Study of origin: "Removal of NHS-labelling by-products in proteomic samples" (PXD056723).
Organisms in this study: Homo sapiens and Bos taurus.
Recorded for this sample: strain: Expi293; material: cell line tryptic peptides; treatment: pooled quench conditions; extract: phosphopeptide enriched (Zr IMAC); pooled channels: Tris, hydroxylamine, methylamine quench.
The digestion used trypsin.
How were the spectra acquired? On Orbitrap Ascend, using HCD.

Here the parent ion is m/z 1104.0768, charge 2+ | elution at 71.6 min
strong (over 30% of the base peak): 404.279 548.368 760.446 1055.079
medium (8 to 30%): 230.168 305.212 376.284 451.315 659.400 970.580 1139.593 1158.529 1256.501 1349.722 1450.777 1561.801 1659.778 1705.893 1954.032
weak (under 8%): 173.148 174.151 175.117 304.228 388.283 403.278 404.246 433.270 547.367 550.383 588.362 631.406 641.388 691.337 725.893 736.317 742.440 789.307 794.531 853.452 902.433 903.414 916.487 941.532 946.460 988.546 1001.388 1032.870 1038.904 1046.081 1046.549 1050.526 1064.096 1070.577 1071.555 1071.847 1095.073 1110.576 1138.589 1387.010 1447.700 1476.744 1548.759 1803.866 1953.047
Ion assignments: 305.212 whole tag, 376.284 a1, 404.279 b1, 451.315 y1, 548.368 y2, 588.362 b3, 631.406 a4, 641.388 b4-H2O, 659.400 b4, 725.893 y11-H3PO4^2, 742.440 y4-H2O, 760.446 y4, 853.452 y14-H3PO4^2, 902.433 y14^2, 941.532 b7, 970.580 y6, 1055.079 parent-H3PO4^2, 1070.577 b8, 1095.073 parent-H2O^2, 1139.593 b9-H3PO4, 1349.722 b11-H3PO4, 1447.700 b11, 1450.777 y11-H3PO4, 1548.759 y11, 1561.801 b13-H3PO4, 1659.778 b13, 1705.893 y14-H3PO4, 1803.866 y14
Sequences that fit:
- [+304.2071]-VPSAPGQES[+79.9663]PIPDPK[+304.2071], probability 0.99
PTMs: a TMTpro tag on the N-terminus, phosphorylation on S9 and a TMTpro tag on K15; Molecular formula: C83[13C]14H158N19[15N]4O32P; Calculated mass: 2206.1532 Da; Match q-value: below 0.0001; Protein's organism: Homo sapiens; Measured neutral mass: 2206.139 Da